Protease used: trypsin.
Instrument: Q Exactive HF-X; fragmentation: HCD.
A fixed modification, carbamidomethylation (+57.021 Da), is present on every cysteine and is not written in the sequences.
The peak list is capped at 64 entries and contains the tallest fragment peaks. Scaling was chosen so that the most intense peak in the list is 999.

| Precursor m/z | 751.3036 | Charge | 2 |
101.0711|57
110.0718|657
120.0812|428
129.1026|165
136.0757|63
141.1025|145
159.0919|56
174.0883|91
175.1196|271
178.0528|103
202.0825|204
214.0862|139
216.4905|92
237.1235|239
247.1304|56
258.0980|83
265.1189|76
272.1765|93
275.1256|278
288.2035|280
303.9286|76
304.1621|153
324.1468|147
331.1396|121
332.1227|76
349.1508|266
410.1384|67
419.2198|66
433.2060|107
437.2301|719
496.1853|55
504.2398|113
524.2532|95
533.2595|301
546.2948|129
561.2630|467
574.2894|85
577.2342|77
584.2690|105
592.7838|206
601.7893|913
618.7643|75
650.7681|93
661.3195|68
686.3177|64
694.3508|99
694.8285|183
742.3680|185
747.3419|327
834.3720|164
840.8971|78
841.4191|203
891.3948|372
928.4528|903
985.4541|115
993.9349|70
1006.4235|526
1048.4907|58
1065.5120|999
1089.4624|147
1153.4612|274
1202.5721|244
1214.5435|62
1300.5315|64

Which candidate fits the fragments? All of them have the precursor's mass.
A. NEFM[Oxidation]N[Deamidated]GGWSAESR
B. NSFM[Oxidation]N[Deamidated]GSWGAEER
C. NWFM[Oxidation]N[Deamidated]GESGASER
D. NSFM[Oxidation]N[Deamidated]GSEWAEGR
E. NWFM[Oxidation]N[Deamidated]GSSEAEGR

The answer is B.

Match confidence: 0.99
Annotated peaks: 120.0812 F immonium, 159.0919 W immonium, 174.0883 a2, 175.1196 y1, 202.0825 b2, 304.1621 y2, 331.1396 b3-H2O, 332.1227 b3-NH3, 349.1508 b3, 410.1384 internal FM[Oxidation]N[Deamidated], 433.2060 y3, 496.1853 b4, 504.2398 y4, 561.2630 y5, 577.2342 y10^2+, 618.7643 y11-CH4SO^2+, 650.7681 y11^2+, 747.3419 y6, 834.3720 y7, 891.3948 y8, 1006.4235 y9, 1089.4624 y10-CH4SO, 1153.4612 y10, 1300.5315 y11